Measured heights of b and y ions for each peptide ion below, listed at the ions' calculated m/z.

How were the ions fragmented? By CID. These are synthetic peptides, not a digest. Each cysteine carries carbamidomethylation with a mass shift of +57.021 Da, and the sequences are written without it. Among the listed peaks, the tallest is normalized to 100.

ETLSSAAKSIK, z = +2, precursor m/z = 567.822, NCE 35
791.4622 100 = y8
452.7767 85 = y9^2
704.4301 61 = y7
503.3006 42 = y10^2
904.5462 38 = y9
347.2289 32 = y3
546.3610 31 = y5
617.3981 31 = y6
396.2347 22 = y8^2
988.5309 20 = b10
475.3239 15 = y4
875.4469 10 = b9
231.0975 7 = b2
352.7187 6 = y7^2
431.2137 6 = b4
660.3199 6 = b7
260.1969 6 = y2
788.4149 5 = b8
344.1816 4 = b3
589.2828 2 = b6
309.2027 2 = y6^2
1005.5939 1 = y10
518.2457 1 = b5
438.2271 1 = b9^2

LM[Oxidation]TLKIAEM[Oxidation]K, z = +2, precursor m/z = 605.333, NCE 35
916.5172 100 = b8
949.5387 89 = y8
294.1482 61 = y2
735.4069 43 = y6
1063.5526 43 = b9
475.2585 37 = b4
475.2730 37 = y8^2
494.2279 37 = y4
548.7906 27 = y9^2
716.4375 25 = b6
848.4910 24 = y7
261.1267 20 = b2
787.4746 18 = b7
532.2800 18 = b9^2
362.1744 17 = b3
458.7622 10 = b8^2
423.1908 8 = y3
394.2409 5 = b7^2
607.3120 5 = y5
368.2071 4 = y6^2
424.7491 3 = y7^2
302.1804 2 = b5^2
304.1596 1 = y5^2
1096.5741 1 = y9

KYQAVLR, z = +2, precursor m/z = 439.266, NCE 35
749.4304 100 = y6
586.3671 55 = y5
246.1343 27 = b4^2
375.2189 24 = y6^2
458.3085 23 = y4
288.2030 11 = y2
175.1190 10 = y1
292.1656 10 = b2
387.2714 7 = y3
703.4138 7 = b6
590.3297 5 = b5
420.2242 4 = b3
491.2613 1 = b4
352.2105 1 = b6^2

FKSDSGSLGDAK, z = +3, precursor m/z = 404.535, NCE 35
390.1983 100 = y4
497.7274 47 = b10^2
218.1499 36 = y2
478.2296 31 = b4
503.2824 29 = y5
355.1612 27 = b7^2
468.7171 24 = y10^2
324.1716 19 = y7^2
295.6609 18 = y6^2
533.2460 17 = b11^2
252.1448 16 = y5^2
532.7646 14 = y11^2
590.3144 10 = y6
709.3151 10 = b7
283.1345 8 = b5^2
276.1707 8 = b2
565.2617 7 = b5
622.2831 7 = b6
411.7032 7 = b8^2
311.6452 6 = b6^2
147.1128 6 = y1
333.1768 5 = y3
363.2027 4 = b3
425.2010 2 = y9^2
167.0921 1 = y3^2
936.4269 1 = y10
647.3359 1 = y7
182.1050 1 = b3^2
822.3992 1 = b8